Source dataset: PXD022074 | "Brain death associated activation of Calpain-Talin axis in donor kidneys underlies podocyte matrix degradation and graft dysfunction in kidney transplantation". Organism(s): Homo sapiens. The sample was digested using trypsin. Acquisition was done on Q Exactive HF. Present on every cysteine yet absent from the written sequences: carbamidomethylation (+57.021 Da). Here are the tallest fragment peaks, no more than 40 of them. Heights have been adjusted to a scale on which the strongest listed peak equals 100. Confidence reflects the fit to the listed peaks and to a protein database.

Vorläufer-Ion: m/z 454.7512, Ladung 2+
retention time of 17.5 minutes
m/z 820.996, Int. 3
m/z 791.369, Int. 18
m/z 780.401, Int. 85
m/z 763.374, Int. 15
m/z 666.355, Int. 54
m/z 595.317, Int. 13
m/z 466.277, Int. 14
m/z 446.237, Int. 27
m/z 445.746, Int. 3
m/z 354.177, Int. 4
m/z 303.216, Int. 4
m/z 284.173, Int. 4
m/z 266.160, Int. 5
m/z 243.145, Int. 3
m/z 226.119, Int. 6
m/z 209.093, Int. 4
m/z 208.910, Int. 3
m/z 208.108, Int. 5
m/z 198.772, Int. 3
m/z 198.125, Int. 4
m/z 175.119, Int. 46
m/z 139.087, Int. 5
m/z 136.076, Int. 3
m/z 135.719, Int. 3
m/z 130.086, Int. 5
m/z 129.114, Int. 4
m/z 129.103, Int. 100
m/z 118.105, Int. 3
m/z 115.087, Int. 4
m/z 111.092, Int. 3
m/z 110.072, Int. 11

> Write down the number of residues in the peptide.
The peptide is 7 residues long.

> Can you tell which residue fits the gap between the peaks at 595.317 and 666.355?
Difference 71.038, in line with alanine (A) (residue mass 71.037).

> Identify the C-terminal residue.
It is arginine (R).

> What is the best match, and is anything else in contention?
KNAEYKR - almost certain, 99%

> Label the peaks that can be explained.
129.114: Imm-R, 136.076: Imm-Y, 175.119: y1, 226.119: b2-NH3, 243.145: b2, 303.216: y2, 445.746: precursor-H2O^2, 446.237: precursor-NH3^2, 466.277: y3, 595.317: y4, 666.355: y5, 763.374: y6-NH3, 780.401: y6

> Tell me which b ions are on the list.
b2.

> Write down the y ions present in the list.
y1, y2, y3, y4, y5 and y6.